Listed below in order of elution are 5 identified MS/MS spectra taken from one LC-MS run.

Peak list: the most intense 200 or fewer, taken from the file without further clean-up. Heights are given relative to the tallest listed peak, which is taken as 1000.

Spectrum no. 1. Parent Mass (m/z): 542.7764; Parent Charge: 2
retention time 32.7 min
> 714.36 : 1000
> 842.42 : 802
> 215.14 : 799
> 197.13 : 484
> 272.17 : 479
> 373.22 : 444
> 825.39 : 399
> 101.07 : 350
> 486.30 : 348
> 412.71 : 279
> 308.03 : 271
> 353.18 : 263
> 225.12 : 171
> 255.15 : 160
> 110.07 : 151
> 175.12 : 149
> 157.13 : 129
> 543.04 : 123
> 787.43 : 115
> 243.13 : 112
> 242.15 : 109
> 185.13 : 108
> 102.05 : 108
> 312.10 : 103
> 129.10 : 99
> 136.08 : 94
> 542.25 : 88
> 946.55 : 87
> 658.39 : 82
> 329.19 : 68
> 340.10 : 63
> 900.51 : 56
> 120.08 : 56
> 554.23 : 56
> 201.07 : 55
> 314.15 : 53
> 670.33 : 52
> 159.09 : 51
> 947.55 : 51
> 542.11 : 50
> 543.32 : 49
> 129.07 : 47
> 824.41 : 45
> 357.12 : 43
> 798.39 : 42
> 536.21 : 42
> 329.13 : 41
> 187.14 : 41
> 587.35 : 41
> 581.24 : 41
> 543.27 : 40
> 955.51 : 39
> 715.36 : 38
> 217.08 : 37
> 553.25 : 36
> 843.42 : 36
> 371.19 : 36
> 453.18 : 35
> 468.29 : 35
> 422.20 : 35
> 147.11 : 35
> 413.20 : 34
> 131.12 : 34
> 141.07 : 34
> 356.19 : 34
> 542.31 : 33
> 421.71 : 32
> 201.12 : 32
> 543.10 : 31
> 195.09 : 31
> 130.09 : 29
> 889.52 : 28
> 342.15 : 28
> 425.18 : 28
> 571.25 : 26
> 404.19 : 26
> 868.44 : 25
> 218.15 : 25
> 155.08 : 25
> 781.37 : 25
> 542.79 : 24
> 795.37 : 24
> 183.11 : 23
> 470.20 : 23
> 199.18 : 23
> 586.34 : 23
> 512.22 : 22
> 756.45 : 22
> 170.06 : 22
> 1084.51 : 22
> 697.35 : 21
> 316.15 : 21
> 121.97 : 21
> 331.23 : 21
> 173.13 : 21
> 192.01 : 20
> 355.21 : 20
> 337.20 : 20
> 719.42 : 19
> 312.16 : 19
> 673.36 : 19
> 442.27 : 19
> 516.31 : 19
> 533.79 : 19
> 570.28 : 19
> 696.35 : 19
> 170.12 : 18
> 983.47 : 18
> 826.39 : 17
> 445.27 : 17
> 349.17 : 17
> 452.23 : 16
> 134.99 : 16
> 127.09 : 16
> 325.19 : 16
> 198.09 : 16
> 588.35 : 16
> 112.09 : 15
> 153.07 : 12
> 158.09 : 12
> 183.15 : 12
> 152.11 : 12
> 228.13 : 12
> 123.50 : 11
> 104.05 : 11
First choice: ELQC[+125.0477]LTPR, 0.90
Protein's organism: Homo sapiens
Identified fragments: 101.07 [Imm-Q]; 102.05 [a1]; 112.09 [Imm-R-NH3]; 158.09 [y1-NH3]; 175.12 [y1]; 215.14 [a2]; 225.12 [b2-H2O]; 242.15 [internal-LQ]; 243.13 [b2]; 255.15 [y2-NH3]; 272.17 [y2]; 314.15 [internal-C[+125.0477]L-CO]; 329.13 [internal-QC[+125.0477]-CO]; 342.15 [internal-C[+125.0477]L]; 349.17 [y5-NH3^2+]; 353.18 [b3-H2O]; 355.21 [y3-H2O]; 356.19 [y3-NH3]; 357.12 [internal-QC[+125.0477]]; 371.19 [b3]; 373.22 [y3]; 412.71 [y6-H2O^2+]; 413.20 [y6-NH3^2+]; 421.71 [y6^2+]; 468.29 [y4-H2O]; 470.20 [internal-LQC[+125.0477]]; 486.30 [y4]; 571.25 [internal-QC[+125.0477]LT]; 581.24 [b4-H2O]; 696.35 [y5-H2O]; 714.36 [y5]; 715.36 [y5 13C]; 795.37 [b6-H2O]; 824.41 [y6-H2O]; 825.39 [y6-NH3]; 826.39 [y6-NH3 13C]; 842.42 [y6]; 843.42 [y6 13C]; 955.51 [y7]

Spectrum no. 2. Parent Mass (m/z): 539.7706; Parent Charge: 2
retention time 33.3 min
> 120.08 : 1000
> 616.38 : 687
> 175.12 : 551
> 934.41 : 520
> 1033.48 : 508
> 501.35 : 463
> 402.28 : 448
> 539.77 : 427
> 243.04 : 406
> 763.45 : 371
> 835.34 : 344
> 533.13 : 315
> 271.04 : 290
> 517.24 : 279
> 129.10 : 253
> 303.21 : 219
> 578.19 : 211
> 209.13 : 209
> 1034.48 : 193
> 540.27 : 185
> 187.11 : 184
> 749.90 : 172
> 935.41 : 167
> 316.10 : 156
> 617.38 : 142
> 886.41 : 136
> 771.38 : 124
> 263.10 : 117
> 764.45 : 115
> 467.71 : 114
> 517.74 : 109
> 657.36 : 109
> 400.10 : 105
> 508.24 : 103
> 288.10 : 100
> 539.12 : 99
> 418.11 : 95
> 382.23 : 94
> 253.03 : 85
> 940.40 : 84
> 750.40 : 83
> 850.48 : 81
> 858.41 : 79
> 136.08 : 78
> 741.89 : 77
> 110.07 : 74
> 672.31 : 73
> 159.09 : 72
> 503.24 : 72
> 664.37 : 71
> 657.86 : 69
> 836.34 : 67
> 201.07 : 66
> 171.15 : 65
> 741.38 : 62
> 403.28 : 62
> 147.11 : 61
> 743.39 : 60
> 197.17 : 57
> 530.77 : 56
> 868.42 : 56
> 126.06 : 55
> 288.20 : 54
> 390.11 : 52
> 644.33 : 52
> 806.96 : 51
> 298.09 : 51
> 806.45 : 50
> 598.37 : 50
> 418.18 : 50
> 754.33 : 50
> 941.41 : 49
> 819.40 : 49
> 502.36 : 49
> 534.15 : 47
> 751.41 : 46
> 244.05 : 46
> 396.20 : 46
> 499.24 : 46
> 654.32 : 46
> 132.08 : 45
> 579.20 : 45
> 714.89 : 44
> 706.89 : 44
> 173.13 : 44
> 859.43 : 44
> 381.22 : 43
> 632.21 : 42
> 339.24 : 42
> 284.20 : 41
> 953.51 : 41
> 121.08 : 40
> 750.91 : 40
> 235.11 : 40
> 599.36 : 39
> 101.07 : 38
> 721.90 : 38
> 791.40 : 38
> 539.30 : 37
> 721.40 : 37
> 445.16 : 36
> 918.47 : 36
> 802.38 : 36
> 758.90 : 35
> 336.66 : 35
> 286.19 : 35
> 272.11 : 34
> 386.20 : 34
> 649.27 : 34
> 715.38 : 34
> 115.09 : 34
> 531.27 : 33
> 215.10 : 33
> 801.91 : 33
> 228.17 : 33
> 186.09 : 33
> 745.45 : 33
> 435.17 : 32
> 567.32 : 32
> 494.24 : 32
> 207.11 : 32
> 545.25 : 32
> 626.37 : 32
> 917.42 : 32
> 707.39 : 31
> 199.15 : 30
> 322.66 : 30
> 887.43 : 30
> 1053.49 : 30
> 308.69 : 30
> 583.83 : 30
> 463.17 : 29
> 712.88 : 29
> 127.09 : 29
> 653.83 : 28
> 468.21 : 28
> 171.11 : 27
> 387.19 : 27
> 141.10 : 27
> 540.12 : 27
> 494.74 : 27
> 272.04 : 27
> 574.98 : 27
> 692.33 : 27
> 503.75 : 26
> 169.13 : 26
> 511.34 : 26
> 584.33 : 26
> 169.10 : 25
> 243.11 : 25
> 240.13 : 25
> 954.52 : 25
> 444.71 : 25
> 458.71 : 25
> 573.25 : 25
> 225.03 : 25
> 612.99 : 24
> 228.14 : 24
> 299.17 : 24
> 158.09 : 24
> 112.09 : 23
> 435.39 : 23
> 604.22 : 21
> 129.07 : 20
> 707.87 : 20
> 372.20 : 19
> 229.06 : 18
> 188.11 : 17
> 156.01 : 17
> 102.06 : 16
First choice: C[+125.0477]SFDVVKR, 0.90
Protein's organism: Homo sapiens
Identified fragments: 112.09 [Imm-R-NH3]; 120.08 [Imm-F]; 121.08 [Imm-F 13C]; 158.09 [y1-NH3]; 171.15 [internal-VV-CO]; 175.12 [y1]; 187.11 [internal-DV-CO]; 188.11 [internal-DV-CO 13C]; 199.15 [internal-VV]; 201.07 [a1]; 207.11 [internal-SF-CO]; 215.10 [internal-DV]; 228.17 [internal-VK]; 235.11 [internal-SF]; 263.10 [internal-FD]; 286.19 [y2-NH3]; 288.10 [a2]; 298.09 [b2-H2O]; 303.21 [y2]; 308.69 [y5^2+]; 316.10 [b2]; 382.23 [y6^2+]; 402.28 [y3]; 403.28 [y3 13C]; 435.17 [a3]; 445.16 [b3-H2O]; 463.17 [b3]; 501.35 [y4]; 502.36 [y4 13C]; 530.77 [p-H2O^2+]; 531.27 [p-H2O^2+ 13C]; 539.77 [p^2+]; 540.27 [p^2+ 13C]; 578.19 [b4]; 579.20 [b4 13C]; 616.38 [y5]; 617.38 [y5 13C]; 763.45 [y6]; 764.45 [y6 13C]; 850.48 [y7]; 886.41 [b7-H2O]

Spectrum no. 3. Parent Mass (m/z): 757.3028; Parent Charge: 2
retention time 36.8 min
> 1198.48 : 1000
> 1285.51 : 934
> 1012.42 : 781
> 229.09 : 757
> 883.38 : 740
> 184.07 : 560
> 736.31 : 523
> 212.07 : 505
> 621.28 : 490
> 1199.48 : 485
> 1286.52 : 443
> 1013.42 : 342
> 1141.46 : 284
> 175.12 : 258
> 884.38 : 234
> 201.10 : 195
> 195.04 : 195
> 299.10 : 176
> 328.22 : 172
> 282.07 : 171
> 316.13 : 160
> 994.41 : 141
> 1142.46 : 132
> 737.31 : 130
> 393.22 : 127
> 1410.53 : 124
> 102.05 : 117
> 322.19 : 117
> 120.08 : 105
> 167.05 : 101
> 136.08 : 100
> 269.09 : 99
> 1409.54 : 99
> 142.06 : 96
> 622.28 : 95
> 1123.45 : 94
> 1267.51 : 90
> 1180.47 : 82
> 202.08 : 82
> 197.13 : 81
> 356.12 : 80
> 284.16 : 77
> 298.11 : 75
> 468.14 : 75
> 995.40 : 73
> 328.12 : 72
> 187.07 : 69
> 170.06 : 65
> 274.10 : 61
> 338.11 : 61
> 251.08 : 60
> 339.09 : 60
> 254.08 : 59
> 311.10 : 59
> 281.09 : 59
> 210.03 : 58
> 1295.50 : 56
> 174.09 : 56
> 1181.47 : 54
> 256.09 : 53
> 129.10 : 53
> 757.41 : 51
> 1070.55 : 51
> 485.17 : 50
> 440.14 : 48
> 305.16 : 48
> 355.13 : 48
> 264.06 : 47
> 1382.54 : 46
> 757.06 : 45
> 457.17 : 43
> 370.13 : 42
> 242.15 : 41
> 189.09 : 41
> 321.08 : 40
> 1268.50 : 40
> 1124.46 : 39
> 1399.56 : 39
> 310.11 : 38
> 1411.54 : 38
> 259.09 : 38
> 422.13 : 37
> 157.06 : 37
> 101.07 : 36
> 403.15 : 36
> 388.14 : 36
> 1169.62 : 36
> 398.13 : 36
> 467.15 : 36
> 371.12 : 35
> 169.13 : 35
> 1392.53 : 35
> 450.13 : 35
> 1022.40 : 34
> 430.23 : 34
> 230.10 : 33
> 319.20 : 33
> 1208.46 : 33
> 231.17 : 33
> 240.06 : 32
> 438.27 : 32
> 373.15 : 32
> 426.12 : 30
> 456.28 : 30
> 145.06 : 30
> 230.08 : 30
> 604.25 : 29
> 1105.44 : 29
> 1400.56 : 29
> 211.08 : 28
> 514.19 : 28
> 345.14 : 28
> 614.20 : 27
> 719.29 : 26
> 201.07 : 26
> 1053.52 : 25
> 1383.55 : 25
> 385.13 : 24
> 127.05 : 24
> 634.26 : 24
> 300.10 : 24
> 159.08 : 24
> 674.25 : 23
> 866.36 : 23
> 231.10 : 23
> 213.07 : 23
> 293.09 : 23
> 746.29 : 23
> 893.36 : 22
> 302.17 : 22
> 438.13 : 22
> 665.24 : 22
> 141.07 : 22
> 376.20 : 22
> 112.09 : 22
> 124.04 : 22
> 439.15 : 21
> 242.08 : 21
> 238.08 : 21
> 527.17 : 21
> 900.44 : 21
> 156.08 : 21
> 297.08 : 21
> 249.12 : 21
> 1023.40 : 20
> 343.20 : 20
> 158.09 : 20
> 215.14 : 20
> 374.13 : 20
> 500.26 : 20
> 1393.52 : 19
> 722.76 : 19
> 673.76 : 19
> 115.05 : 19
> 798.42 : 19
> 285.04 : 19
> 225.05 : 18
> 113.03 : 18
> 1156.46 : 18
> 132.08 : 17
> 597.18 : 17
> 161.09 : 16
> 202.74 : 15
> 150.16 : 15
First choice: NNSGEEFDC[+125.0477]AFR, 0.90
Protein's organism: Homo sapiens
Identified fragments: 102.05 [Imm-E]; 112.09 [Imm-R-NH3]; 120.08 [Imm-F]; 127.05 [internal-SG-H2O]; 145.06 [internal-SG]; 158.09 [y1-NH3]; 159.08 [internal-GE-CO]; 174.09 [internal-NS-CO]; 175.12 [y1]; 184.07 [internal-NS-H2O]; 187.07 [internal-GE]; 201.10 [a2]; 202.08 [internal-NS]; 211.08 [b2-H2O]; 212.07 [b2-NH3]; 213.07 [b2-NH3 13C]; 229.09 [b2]; 230.10 [b2 13C]; 231.10 [internal-EE-CO]; 256.09 [internal-SGE-H2O]; 259.09 [internal-EE]; 274.10 [internal-SGE]; 298.11 [b3-H2O]; 299.10 [b3-NH3]; 300.10 [internal-C[+125.0477]A]; 305.16 [y2-NH3]; 316.13 [b3]; 322.19 [y2]; 355.13 [b4-H2O]; 356.12 [b4-NH3]; 373.15 [b4]; 376.20 [y3-NH3]; 388.14 [internal-NSGE]; 393.22 [y3]; 403.15 [internal-SGEE]; 485.17 [b5-NH3]; 614.20 [b6-NH3]; 621.28 [y4]; 622.28 [y4 13C]; 719.29 [y5-NH3]; 736.31 [y5]; 737.31 [y5 13C]; 883.38 [y6]; 884.38 [y6 13C]; 994.41 [y7-H2O]; 995.40 [y7-H2O 13C]; 1012.42 [y7]; 1013.42 [y7 13C]; 1123.45 [y8-H2O]; 1124.46 [y8-H2O 13C]; 1141.46 [y8]; 1142.46 [y8 13C]; 1180.47 [y9-H2O]; 1181.47 [y9-H2O 13C]; 1198.48 [y9]; 1199.48 [y9 13C]; 1267.51 [y10-H2O]; 1285.51 [y10]; 1286.52 [y10 13C]; 1399.56 [y11]; 1400.56 [y11 13C]

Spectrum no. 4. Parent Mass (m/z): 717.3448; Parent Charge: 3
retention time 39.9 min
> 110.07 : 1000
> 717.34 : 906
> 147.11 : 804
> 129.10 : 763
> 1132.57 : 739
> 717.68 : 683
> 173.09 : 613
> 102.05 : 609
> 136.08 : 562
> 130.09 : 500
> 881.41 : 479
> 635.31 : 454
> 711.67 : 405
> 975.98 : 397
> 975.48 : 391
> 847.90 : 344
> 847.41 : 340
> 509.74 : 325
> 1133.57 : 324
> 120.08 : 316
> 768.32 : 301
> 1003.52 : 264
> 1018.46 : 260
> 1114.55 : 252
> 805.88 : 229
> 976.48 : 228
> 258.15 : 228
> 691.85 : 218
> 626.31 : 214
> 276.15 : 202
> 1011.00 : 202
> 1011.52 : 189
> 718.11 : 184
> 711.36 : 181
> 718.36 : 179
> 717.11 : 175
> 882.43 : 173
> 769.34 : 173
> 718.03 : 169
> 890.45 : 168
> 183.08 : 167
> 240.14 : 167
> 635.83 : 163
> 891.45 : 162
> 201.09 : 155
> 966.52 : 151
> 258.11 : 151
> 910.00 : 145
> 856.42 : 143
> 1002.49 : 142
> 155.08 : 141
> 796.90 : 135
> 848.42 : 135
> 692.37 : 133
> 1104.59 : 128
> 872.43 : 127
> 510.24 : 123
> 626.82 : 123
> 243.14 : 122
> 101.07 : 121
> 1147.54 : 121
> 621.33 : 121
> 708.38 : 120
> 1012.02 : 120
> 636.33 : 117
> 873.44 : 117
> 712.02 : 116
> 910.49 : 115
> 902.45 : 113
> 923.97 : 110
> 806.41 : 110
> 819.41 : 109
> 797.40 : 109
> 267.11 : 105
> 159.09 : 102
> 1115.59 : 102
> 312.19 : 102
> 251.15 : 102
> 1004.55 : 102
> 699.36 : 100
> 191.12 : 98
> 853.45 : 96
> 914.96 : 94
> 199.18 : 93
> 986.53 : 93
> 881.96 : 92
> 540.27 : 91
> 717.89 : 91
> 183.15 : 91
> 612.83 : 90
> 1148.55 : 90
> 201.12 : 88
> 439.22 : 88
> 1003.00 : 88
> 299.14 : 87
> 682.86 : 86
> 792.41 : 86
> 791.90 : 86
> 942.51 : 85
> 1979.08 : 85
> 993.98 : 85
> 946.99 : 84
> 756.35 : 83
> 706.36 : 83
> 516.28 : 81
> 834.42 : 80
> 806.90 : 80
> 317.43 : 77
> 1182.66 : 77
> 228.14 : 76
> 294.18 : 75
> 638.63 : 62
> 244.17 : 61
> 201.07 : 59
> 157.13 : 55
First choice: EAGLYREALEHLC[+125.0477]TYEK, 0.90
Protein's organism: Homo sapiens
Identified fragments: 102.05 [a1]; 110.07 [Imm-H]; 129.10 [y1-H2O]; 130.09 [y1-NH3]; 136.08 [Imm-Y]; 147.11 [y1]; 173.09 [a2]; 183.08 [b2-H2O]; 201.09 [b2]; 243.14 [internal-LE]; 251.15 [internal-HL]; 258.11 [b3]; 258.15 [y2-H2O]; 267.11 [internal-EH]; 276.15 [y2]; 439.22 [y3]; 509.74 [y7^2+]; 540.27 [y4]; 626.31 [b11-H2O^2+]; 635.31 [b11^2+]; 682.86 [b12-H2O^2+]; 691.85 [b12^2+]; 711.67 [p-NH3^3+]; 768.32 [y5]; 805.88 [b13^2+]; 819.41 [b7]; 847.41 [b14-H2O^2+]; 847.90 [b14-H2O^2+ 13C]; 856.42 [b14^2+]; 872.43 [b8-H2O]; 873.44 [b8-H2O 13C]; 881.41 [y6]; 890.45 [b8]; 891.45 [b8 13C]; 975.48 [y15^2+]; 1002.49 [y16-NH3^2+]; 1003.00 [y16-NH3^2+ 13C]; 1003.52 [b9]; 1011.00 [y16^2+]; 1018.46 [y7]; 1114.55 [b10-H2O]; 1132.57 [b10]; 1133.57 [b10 13C]

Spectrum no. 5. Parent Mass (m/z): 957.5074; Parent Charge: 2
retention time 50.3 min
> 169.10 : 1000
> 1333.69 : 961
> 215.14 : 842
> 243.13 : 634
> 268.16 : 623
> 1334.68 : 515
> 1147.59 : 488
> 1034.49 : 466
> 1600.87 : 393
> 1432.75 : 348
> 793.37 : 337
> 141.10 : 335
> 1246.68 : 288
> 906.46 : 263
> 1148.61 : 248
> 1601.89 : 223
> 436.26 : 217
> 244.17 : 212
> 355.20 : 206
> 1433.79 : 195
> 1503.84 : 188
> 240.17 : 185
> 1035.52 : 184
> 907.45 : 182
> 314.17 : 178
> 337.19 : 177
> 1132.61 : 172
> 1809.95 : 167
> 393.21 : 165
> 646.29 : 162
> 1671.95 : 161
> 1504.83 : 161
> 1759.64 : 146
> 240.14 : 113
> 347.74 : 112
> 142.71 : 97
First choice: ELAPAVSVLQLFC[+125.0477]SSPK, 0.90
Identified fragments: 141.10 [internal-AP-CO]; 169.10 [internal-AP]; 215.14 [a2]; 240.14 [internal-APA]; 243.13 [b2]; 244.17 [y2]; 268.16 [internal-PAV]; 314.17 [b3]; 355.20 [internal-PAVS]; 393.21 [b4-H2O]; 646.29 [y5]; 793.37 [y6]; 906.46 [y7]; 1034.49 [y8]; 1147.59 [y9]; 1246.68 [y10]; 1333.69 [y11]; 1432.75 [y12]; 1600.87 [y14]

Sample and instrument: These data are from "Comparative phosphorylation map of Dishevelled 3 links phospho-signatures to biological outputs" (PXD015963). This one is from Homo sapiens. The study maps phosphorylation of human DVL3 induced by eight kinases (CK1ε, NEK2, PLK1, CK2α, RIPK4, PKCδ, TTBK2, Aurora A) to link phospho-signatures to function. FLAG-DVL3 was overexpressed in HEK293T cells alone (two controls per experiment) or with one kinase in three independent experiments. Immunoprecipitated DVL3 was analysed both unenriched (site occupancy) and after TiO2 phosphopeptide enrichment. The sample was digested using trypsin. Instrument used: LTQ Orbitrap Elite. Fragmentation used: HCD.